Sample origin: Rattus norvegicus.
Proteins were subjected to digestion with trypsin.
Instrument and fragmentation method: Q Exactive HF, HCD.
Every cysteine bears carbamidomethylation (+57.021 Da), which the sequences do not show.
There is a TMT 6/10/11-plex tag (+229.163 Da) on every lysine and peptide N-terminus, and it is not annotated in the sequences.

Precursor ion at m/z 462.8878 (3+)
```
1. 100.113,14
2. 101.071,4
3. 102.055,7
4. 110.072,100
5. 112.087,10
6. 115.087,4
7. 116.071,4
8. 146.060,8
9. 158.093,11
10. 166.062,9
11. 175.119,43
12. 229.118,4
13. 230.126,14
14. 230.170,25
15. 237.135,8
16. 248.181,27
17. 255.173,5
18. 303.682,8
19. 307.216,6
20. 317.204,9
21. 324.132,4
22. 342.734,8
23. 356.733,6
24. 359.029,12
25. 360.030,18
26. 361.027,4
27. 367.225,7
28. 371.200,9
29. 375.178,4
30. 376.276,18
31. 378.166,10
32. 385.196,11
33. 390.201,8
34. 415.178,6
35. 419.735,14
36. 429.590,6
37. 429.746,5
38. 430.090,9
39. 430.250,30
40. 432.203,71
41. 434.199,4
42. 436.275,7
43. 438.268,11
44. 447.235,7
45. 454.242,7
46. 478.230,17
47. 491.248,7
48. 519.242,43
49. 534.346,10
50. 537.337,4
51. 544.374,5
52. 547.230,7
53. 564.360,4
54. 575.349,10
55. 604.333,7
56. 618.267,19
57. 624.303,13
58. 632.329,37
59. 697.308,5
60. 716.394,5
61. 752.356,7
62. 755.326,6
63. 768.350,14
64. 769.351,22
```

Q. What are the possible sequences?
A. CEIHADPCR (secure, 99%)

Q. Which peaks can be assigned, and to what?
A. 175.12 is y1 | 432.20 is y3 | 547.23 is y4 | 618.27 is y5 | 755.33 is y6 | 378.17 is y6^2 | 390.20 is b1 | 519.24 is b2 | 632.33 is b3 | 385.20 is b4^2 | 478.23 is b6^2 | 158.09 is y1-17 | 415.18 is y3-17 | 491.25 is a2 | 604.33 is a3 | 324.13 is internal HAD | 102.06 is imm E | 110.07 is imm H | 112.09 is imm R-17 | 230.17 is tag ion

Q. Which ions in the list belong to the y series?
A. y1, y3, y4, y5 and y6.